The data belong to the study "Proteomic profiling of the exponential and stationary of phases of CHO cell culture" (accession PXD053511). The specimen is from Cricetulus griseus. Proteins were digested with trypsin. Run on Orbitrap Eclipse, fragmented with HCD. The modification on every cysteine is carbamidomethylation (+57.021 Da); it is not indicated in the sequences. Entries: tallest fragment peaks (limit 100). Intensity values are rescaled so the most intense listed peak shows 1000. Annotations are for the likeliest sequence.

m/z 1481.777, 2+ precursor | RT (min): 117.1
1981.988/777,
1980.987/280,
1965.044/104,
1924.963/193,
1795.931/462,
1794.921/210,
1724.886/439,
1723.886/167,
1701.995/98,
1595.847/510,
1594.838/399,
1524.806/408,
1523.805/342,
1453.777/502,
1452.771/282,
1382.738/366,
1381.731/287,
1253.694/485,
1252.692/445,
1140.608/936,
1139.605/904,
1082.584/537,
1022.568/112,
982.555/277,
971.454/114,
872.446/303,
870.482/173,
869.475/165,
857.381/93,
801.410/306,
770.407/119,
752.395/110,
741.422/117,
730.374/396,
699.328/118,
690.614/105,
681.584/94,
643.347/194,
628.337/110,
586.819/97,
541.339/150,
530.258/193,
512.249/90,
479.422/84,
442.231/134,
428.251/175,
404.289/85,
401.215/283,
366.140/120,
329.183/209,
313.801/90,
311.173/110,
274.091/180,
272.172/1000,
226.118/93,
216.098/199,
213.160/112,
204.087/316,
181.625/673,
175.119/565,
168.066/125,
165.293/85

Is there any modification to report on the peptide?
No, none.

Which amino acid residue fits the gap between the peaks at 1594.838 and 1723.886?
With a residue mass of 129.043, glutamate (E) matches the gap of 129.048.

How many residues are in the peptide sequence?
The peptide is 29 residues long.

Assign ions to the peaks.
175.12 y_1 | 213.16 b_2 | 216.10 internal-SQ | 272.17 y_2 | 311.17 internal-LSQ-H2O | 329.18 internal-LSQ | 401.22 y_3 | 428.25 b_4 | 442.23 internal-QLAE | 512.25 y_4-H2O | 530.26 y_4 | 541.34 b_5 | 643.35 y_5 | 730.37 y_6 | 801.41 y_7 | 869.48 b_8 | 870.48 b_8 iso1 | 872.45 y_8 | 982.56 b_9 | 1082.58 y_10 | 1139.61 y_11 | 1140.61 y_11 iso1 | 1252.69 y_12 | 1253.69 y_12 iso1 | 1381.73 y_13 | 1382.74 y_13 iso1 | 1452.77 y_14 | 1523.81 y_15 | 1524.81 y_15 iso1 | 1594.84 y_16 | 1595.85 y_16 iso1 | 1723.89 y_17 | 1794.92 y_18 | 1980.99 y_20

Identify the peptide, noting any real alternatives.
#1 VLSQLAEQLGEAEAAAELGPLAASLEEPR: firm, 99%

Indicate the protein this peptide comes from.
Mannosyl-oligosaccharide glucosidase (Mogs, A0A9J7K0I4), residues 607 to 635; it is shared, with other genes numbering 3.

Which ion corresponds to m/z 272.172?
The ion observed at m/z 272.172 is y_2. It represents the last 2 residues (PR), charge 1+.

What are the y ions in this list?
y1, y2, y3, y4, y5, y6, y7, y8, y10, y11, y12, y13, y14, y15, y16, y17, y18 and y20.

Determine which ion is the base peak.
Ion y_2 is the peak at m/z 272.172: the last 2 residues (PR), charge 1+.